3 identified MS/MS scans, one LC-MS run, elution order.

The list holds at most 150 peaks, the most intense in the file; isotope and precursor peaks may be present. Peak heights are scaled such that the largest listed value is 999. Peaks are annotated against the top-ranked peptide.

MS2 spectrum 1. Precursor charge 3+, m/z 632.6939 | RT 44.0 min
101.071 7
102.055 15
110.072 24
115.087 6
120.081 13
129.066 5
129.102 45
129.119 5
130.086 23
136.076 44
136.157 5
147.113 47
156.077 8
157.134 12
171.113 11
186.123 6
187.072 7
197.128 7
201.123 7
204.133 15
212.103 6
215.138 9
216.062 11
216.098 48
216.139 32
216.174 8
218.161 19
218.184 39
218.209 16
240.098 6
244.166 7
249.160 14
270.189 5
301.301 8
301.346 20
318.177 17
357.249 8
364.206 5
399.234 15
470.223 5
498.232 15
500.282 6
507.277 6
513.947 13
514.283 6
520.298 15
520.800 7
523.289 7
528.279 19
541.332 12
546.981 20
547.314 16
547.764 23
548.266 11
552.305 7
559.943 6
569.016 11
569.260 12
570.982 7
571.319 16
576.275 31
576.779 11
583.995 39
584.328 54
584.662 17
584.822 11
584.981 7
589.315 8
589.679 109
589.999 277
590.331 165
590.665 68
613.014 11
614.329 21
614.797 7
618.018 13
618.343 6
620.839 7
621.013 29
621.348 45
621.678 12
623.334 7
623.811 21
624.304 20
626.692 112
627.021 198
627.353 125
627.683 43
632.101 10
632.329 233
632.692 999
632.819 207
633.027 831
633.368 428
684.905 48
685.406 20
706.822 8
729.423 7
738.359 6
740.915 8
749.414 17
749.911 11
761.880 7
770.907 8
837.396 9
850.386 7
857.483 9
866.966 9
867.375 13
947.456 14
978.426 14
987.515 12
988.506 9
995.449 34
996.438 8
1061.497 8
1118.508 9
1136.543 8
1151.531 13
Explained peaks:
147.113: y1 +K
357.249: y3 +PL
857.483: y7
684.905: y11^2
749.414: y12^2 +E
589.679: y14^3 +LR
399.234: b3 +ELR
528.279: b4 +E
520.298: b8^2
584.822: b9^2 +E
129.102: y1-18
130.086: y1-17
740.915: y12-17^2
866.966: b14-17^2
102.055: a1
215.138: a2
500.282: a4
626.692: p-18^3
627.021: p-17^3
632.692: p^3
520.800: b8^2 13C
627.353: p-17^3 13C
627.683: p-17^3 13C2
633.027: p^3 13C
685.406: y11^2 13C
749.911: y12^2 13C
Best hit: ELRELRIEETNRPLK, probability 0.90

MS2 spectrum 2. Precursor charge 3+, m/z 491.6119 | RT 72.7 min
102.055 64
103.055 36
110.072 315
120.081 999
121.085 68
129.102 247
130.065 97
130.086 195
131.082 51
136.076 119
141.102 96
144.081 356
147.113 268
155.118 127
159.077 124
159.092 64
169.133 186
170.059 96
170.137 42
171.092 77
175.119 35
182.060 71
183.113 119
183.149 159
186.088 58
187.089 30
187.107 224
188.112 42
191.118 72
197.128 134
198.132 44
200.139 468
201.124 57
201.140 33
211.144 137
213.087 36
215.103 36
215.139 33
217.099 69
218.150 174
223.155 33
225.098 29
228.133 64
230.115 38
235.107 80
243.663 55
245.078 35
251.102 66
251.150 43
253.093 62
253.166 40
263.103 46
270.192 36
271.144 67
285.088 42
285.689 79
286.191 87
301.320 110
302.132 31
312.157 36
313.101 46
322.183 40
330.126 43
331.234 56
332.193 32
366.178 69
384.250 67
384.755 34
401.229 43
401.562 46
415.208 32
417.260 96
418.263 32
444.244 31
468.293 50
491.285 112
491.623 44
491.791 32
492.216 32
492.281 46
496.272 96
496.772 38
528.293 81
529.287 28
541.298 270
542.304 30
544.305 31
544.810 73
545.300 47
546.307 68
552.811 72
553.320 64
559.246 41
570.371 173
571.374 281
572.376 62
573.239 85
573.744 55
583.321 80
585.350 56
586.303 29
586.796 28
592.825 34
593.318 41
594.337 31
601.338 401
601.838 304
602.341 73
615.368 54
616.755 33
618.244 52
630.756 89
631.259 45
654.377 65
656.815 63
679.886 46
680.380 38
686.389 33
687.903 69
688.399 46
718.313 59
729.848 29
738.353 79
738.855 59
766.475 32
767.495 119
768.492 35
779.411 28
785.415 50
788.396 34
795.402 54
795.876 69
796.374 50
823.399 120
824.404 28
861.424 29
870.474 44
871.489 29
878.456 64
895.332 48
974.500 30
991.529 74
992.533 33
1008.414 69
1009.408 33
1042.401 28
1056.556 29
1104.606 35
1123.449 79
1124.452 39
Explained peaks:
147.113: y1 +K
218.150: y2 +A
332.193: y3 +N
878.456: y7
991.529: y8 +I
496.272: y8^2
1104.606: y9 +L
552.811: y9^2
601.338: y10^2 +P
401.229: y10^3
686.389: y12^2 +GL
159.077: b2 +TG
129.102: y1-18
130.086: y1-17
200.139: y2-18
201.124: y2-17
861.424: y7-17
974.500: y8-17
592.825: y10-17^2
131.082: a2
417.260: internal IFR
120.081: Imm-F
121.085: Imm-F 13C
201.140: y2-18 13C
401.562: y10^3 13C
418.263: internal IFR 13C
496.772: y8^2 13C
601.838: y10^2 13C
602.341: y10^2 13C2
992.533: y8 13C
Best hit: TGLPLIFRQDNAK, probability 0.99

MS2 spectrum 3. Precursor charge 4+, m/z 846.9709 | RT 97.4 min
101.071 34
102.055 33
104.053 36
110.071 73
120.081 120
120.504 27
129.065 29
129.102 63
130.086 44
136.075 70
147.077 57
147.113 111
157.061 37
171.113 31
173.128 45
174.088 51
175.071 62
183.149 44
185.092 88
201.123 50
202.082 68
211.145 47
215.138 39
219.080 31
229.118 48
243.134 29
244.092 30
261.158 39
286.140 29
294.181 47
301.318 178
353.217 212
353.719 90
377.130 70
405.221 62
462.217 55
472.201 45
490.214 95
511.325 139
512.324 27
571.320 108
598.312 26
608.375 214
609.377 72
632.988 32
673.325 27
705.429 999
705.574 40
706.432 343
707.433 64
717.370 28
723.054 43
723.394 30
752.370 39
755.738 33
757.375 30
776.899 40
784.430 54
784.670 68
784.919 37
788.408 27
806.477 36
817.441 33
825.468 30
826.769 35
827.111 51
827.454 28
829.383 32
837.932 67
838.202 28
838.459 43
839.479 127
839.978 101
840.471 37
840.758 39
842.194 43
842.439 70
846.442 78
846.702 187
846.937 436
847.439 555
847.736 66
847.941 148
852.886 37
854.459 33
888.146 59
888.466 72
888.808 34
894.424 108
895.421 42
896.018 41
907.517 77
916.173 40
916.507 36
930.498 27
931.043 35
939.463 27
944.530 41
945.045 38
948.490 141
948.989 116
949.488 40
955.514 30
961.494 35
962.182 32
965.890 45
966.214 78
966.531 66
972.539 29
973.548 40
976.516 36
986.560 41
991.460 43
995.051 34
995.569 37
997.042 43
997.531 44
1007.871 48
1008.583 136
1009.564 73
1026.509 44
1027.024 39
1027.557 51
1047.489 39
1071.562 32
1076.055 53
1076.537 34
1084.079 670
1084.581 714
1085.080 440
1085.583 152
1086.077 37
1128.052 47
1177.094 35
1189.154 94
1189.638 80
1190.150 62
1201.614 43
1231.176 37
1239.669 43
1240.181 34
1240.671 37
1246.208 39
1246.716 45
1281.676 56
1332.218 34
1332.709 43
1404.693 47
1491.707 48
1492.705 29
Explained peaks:
147.113: y1 +K
511.325: y5
608.375: y6 +P
705.429: y7 +P
353.217: y7^2
806.477: y8 +T
907.517: y9 +T
1008.583: y10 +T
995.569: y19^2
1246.208: y24^2
965.890: y28^3
175.071: b2 +SS
377.130: b4 +SD
490.214: b5 +L
757.375: b8 +PAV
894.424: b9 +H
1201.614: b12 +PPL
1084.079: b21^2
723.054: b21^3
1189.154: b23^2 +PL
1239.669: b24^2 +T
129.102: y1-18
130.086: y1-17
201.123: y2-17
986.560: y19-18^2
157.061: b2-18
244.092: b3-18
472.201: b5-18
1281.676: b25-17^2
1332.218: b26-17^2
147.077: a2
462.217: a5
171.113: internal AV
183.149: internal LP-28
211.145: internal LP
215.138: internal LT
229.118: internal DL
294.181: internal PPV
405.221: internal PAVH
110.071: Imm-H
353.719: y7^2 13C
512.324: y5 13C
609.377: y6 13C
706.432: y7 13C
707.433: y7 13C2
723.394: b21^3 13C
895.421: b9 13C
1084.581: b21^2 13C
1085.080: b21^2 13C2
1085.583: b21^2 13C3
1240.181: b24^2 13C
1246.716: y24^2 13C
1332.709: b26-17^2 13C
Best hit: SSSDLPAVHPPLPPLRVTSTNPLTTTPPPPVAK, probability 0.90

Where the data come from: The sample was sourced from Mus musculus. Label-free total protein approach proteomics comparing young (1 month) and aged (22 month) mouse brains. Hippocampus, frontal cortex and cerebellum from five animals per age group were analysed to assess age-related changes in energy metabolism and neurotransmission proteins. The protease here was trypsin. Acquisition details: instrument Q Exactive HF, fragmentation HCD.